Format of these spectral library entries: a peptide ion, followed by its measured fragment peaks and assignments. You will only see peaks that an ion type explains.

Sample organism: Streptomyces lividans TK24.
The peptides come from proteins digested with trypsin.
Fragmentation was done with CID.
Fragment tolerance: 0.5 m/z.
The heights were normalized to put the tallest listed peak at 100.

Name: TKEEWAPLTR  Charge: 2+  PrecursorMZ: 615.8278
341.11   8.26 b3-H2O; 359.45   25.32 b3; 470.37   18.69 b4-H2O;
486.55   74.56 y4; 487.55   21.31 y4 M+1; 557.57   68.41 y5;
558.52   17.36 y5 M+1; 656.60   5.77 b5-H2O; 674.42   15.67 b5;
727.44   6.45 b6-H2O; 743.55   61.13 y6; 744.54   13.59 y6 M+1;
745.39   38.67 b6; 746.58   20.23 b6 M+1; 872.69   48.93 y7;
873.72   23.05 y7 M+1; 983.64   13.40 y8-H2O; 1001.63   100.00 y8;
1002.66   41.48 y8 M+1
Chance of being right: 99%